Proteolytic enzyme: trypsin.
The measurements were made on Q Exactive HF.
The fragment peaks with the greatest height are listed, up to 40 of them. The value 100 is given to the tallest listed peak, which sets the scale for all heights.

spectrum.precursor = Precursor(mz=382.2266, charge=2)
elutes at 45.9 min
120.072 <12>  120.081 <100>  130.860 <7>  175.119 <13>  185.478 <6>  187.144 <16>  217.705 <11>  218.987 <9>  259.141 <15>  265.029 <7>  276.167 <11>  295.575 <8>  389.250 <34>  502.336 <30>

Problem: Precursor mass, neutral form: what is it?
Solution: 762.439 Da [(m/z − 1.00728) × 2].

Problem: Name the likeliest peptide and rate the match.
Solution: GGFLITR
Chance of being right: 98%

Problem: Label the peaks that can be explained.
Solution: immonium F (120.081); y1 (175.119); y2-NH3 (259.141); y2 (276.167); y3 (389.250); y4 (502.336)

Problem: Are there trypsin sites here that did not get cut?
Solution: No site was missed.